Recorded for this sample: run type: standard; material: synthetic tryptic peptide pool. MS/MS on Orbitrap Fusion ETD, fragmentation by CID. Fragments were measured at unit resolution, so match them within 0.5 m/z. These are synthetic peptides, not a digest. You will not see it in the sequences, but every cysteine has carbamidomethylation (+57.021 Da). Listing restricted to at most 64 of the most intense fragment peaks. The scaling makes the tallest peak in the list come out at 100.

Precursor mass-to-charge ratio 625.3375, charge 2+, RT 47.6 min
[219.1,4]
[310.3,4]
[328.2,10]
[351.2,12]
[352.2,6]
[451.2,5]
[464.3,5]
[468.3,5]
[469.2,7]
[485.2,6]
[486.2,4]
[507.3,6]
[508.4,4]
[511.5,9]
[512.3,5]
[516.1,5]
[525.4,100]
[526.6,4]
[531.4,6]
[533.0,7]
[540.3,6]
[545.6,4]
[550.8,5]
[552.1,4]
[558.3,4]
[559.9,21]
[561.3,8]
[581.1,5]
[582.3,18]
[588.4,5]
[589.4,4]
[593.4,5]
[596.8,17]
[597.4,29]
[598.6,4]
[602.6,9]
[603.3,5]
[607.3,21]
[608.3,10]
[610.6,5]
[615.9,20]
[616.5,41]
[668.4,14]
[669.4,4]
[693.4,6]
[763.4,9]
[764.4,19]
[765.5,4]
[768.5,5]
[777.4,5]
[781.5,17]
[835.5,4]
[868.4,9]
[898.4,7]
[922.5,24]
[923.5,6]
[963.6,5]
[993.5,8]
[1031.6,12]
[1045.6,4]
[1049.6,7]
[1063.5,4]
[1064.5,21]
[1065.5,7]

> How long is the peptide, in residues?
The peptide has 12 residues.

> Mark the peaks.
219.1: y2 +SL; 469.2: y4 +SY; 582.3: y5 +L; 768.5: y6 +W; 922.5: y8 +PG; 993.5: y9 +A; 561.3: y10 2+ +K; 596.8: y11 2+ +A; 328.2: b4; 668.4: b7 +PGW; 781.5: b8 +L; 868.4: b9 +S; 1031.6: b10 +Y; 559.9: b11 2+ +S; 451.2: y4-H2O; 310.3: b4-H2O; 464.3: b6-H2O; 763.4: b8-H2O; 764.4: b8-NH3; 616.5: precursor-H2O 2+; 669.4: b7 13C; 765.5: b8-NH3 13C; 923.5: y8 13C

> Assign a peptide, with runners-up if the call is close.
GAKAPGWLSYSL
Match confidence: 99%

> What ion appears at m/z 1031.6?
The identity of the m/z 1031.6 peak is b10: the first 10 residues (GAKAPGWLSY), charge 1+.

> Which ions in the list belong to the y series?
y2, y4, y5, y6, y8, y9, y10 and y11.

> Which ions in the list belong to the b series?
b4, b7, b8, b9, b10 and b11.